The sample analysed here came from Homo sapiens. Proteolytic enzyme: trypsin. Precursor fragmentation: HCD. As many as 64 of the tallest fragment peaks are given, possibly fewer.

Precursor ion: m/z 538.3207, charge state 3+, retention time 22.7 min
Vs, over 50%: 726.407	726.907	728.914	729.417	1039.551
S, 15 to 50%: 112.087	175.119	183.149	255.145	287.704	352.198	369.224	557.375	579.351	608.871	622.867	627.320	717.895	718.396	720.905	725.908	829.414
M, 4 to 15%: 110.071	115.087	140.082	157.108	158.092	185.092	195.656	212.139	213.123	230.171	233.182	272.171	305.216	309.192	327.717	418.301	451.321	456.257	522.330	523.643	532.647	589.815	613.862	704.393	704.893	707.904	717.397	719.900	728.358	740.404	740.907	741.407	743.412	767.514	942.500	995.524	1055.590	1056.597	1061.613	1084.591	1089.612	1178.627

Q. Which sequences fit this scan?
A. (tmtpro)-IRPITTGNSPPR 99%

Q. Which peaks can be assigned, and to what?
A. 175.119 -> y1; 272.171 -> y2; 369.224 -> y3; 456.257 -> y4; 627.320 -> y6; 829.414 -> y8; 942.500 -> y9; 1039.551 -> y10; 418.301 -> b1; 287.704 -> b2^2; 522.330 -> b7^2; 579.351 -> b8^2; 622.867 -> b9^2; 157.108 -> y1-H2O; 158.092 -> y1-NH3; 255.145 -> y2-NH3; 352.198 -> y3-NH3; 1178.627 -> y11-NH3; 589.815 -> y11-NH3^2; 557.375 -> b2-NH3; 327.717 -> b3-NH3^2; 767.514 -> b4-NH3; 613.862 -> b9-H2O^2; 532.647 -> precursor-NH3^3; 185.092 -> internal SP; 112.087 -> Imm-R-NH3; 305.216 -> intact tag

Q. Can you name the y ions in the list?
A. y1, y2, y3, y4, y6, y8, y9 and y10.

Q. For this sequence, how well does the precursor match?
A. m/z (calc) = 538.3200; error = +1.3 ppm.

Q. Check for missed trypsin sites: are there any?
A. There are none.

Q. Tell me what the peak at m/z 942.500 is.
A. m/z: 942.500 | Ion: y9 | Description: the last 9 residues (ITTGNSPPR), charge 1+